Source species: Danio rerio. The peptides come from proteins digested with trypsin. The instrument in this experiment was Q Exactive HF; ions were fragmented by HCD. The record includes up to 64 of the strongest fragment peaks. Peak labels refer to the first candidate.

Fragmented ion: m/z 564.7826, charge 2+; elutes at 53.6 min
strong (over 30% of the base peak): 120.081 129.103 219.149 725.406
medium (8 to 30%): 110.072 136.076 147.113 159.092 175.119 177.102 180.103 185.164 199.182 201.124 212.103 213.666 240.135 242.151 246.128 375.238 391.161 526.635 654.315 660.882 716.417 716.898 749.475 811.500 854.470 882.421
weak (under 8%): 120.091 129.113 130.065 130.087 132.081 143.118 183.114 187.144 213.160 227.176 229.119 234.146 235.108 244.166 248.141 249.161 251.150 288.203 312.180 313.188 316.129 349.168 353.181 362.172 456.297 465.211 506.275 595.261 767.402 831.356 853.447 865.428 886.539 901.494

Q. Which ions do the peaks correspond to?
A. 120.081: imm F, 129.103: y1-H2O, 130.087: y1-NH3, 147.113: y1, 219.149: a2, 234.146: y2, 349.168: y3, 362.172: b3, 654.315: y6, 767.402: y7, 882.421: y8

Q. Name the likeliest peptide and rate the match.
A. FVDLSFADSK - 99%

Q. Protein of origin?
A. MAM and LDL-receptor class A domain-containing protein 1 (si:ch211-106h4.4, A0AC58HM55), residues 324 to 333.

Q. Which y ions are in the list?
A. y1, y2, y3, y6, y7 and y8.